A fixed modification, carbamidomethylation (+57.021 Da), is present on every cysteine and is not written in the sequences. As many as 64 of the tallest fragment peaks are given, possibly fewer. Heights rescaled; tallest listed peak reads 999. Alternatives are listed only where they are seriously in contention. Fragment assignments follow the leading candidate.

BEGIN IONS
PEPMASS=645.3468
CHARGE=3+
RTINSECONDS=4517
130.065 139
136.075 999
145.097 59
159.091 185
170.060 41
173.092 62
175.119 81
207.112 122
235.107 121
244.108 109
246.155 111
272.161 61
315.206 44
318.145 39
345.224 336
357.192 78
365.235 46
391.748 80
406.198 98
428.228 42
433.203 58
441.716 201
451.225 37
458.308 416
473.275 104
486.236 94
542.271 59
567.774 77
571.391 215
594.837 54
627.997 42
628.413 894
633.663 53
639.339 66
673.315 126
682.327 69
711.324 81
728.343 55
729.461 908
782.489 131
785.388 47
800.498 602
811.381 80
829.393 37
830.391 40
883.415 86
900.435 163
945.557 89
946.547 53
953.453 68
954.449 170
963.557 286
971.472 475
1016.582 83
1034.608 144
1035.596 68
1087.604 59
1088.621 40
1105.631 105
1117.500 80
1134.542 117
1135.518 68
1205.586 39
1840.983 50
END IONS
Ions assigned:
- Y immonium, 136.08
- int(TA-CO), 145.10
- W immonium, 159.09
- int(TA), 173.09
- y1, 175.12
- int(AY-CO), 207.11
- int(AY), 235.11
- b2, 244.11
- y2, 246.16
- int(TGL), 272.16
- y3, 345.22
- b3, 357.19
- y7^2+, 365.24
- y8-H2O^2+, 391.75
- b4, 428.23
- y4, 458.31
- y9-H2O^2+, 473.28
- b5, 542.27
- y5, 571.39
- y12-H2O^2+, 594.84
- y6, 628.41
- prec-H2O^3+, 639.34
- b6-NH3, 711.32
- b6, 728.34
- y7, 729.46
- y8-H2O, 782.49
- y8, 800.50
- b7-H2O, 811.38
- b7, 829.39
- b7 M+1, 830.39
- b8-NH3, 883.42
- b8, 900.44
- y9-H2O, 945.56
- b9-H2O, 953.45
- b9-NH3, 954.45
- y9, 963.56
- b9, 971.47
- y10-H2O, 1016.58
- y10, 1034.61
- y11, 1105.63
- b10-NH3, 1117.50
- b10, 1134.54
Rank 1: WGLANWTAAYATGLLVAR
Est. probability: 0.99
PTMs: none
Chemical formula: C91H136N24O23
Precursor error: -1.3 ppm
Explained intensity: 84%
Bonds covered: 16 of 17
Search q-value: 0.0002
Precursor neutral mass: 1933.019 Da
Order taken from the database: W1-G2

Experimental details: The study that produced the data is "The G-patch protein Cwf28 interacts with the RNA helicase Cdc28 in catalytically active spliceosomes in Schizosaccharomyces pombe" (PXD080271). Derived from Schizosaccharomyces pombe. The study asks which proteins associate with the essential fission yeast G-patch protein Cwf28, to place it within the spliceosome. Native Cwf28-containing complexes were isolated by tandem affinity purification from a TAP-tagged strain and identified by LC-MS/MS. Two biological replicates were each measured in technical duplicate, with no control pulldown. Recorded for this sample: strain: h- cwf28-TAP::KanMX4; genotype: Cwf28 C-terminally TAP-tagged; material: tandem affinity purification eluate from cells; treatment: bait: Cwf28-TAP; medium: YE + 5S, 32 °C; extract: tandem affinity purification, tryptic digest. The sample was digested using trypsin. Measured on LTQ Orbitrap Elite (HCD).